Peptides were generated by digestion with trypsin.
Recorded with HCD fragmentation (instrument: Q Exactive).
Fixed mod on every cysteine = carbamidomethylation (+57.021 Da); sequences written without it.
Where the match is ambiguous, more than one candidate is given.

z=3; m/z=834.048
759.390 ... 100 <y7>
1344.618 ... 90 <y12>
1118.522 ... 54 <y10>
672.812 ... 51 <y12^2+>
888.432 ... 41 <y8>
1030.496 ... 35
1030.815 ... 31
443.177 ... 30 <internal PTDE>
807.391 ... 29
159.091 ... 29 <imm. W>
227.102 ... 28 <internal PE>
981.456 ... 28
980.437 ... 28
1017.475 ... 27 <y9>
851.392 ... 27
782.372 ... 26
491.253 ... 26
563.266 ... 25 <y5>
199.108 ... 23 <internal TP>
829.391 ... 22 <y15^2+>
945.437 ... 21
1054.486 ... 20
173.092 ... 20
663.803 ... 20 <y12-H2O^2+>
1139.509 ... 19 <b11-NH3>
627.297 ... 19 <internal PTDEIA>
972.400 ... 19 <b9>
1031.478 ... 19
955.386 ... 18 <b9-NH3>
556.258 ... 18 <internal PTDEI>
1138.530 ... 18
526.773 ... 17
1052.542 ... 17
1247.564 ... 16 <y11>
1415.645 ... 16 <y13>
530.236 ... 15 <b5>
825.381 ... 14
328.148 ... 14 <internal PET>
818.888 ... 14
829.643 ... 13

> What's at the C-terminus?
Lysine (K).

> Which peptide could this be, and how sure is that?
ANWGTPTDEIAPETEEPVTEGEK
Est. probability: 0.99

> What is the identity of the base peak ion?
Ion: y7. m/z: 759.390. Corresponds to the last 7 residues (PVTEGEK), charge 1+.

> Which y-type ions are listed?
y5, y7, y8, y9, y10, y11, y12, y13 and y15.

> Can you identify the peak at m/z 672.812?
The peak at m/z 672.812 is the ion y12^2+, which here means the last 12 residues (PETEEPVTEGEK), charge 2+.